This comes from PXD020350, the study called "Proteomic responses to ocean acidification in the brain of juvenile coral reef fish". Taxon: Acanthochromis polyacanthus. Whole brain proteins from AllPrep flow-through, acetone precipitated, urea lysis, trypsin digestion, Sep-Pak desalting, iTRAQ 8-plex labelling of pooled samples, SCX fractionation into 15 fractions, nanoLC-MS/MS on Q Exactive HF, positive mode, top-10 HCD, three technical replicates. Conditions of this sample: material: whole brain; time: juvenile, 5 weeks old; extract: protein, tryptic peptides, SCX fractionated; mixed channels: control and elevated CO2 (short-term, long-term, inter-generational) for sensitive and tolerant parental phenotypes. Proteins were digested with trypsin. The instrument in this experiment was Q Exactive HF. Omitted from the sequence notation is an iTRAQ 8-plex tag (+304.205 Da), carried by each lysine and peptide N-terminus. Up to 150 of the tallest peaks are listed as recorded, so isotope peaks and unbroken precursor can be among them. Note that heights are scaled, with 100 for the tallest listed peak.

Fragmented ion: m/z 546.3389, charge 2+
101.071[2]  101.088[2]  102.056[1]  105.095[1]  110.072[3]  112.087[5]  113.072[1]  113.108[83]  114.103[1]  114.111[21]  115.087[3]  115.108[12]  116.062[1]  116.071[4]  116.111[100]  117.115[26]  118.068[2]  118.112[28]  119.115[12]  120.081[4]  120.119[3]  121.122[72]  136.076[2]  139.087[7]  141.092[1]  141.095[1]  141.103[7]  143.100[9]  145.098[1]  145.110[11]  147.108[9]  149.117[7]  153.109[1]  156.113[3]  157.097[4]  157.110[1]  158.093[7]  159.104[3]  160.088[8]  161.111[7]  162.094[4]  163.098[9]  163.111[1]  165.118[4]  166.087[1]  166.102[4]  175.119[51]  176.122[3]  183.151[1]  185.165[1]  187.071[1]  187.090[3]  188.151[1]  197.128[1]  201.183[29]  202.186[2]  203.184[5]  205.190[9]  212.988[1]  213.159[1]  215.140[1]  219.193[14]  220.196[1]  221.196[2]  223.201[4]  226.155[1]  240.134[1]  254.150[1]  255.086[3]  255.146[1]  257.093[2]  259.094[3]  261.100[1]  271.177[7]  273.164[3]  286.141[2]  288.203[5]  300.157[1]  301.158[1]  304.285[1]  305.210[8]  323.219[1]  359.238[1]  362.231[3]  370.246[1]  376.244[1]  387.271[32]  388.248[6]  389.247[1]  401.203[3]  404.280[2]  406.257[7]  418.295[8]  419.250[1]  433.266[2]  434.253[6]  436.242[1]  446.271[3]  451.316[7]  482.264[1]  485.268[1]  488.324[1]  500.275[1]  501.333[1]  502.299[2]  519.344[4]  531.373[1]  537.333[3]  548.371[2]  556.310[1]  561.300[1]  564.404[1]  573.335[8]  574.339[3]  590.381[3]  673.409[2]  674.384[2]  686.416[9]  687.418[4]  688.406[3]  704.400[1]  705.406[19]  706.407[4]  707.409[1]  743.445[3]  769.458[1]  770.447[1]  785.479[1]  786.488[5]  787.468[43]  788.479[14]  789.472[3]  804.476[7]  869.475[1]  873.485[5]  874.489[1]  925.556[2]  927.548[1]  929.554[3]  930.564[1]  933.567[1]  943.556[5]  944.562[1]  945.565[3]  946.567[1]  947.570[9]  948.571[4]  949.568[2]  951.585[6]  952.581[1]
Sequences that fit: {"TIADVIR": "99%"}
PTMs: only the fixed ones; Formula: C41[13C]7H86N13[15N]O14; Matched intensity: 57%; Cleavages seen: 6 of 6; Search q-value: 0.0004; Organism: Acanthochromis polyacanthus; Observed mass: 1090.663 Da; Order not fixed by the main ion series: none
Annotation: 112.087 imm R-NH3, 113.108 reporter ion, 114.103 reporter ion, 114.111 reporter ion, 115.108 reporter ion, 116.111 reporter ion, 117.115 reporter ion, 118.112 reporter ion, 119.115 reporter ion, 120.119 reporter ion, 121.122 reporter ion, 157.110 y1-H2O, 158.093 y1-NH3, 175.119 y1, 176.122 y1 iso1, 271.177 y2-NH3, 286.141 int ADV, 288.203 y2, 300.157 int IAD, 370.246 y3-NH3, 387.271 y3, 406.257 b1, 485.268 y4-NH3, 501.333 b2-H2O, 502.299 y4, 519.344 b2, 537.333 p-H2O++, 556.310 y5-NH3, 573.335 y5, 574.339 y5 iso1, 590.381 b3, 686.416 y6, 687.418 y6 iso1, 705.406 b4, 706.407 b4 iso1, 707.409 b4 iso2, 804.476 b5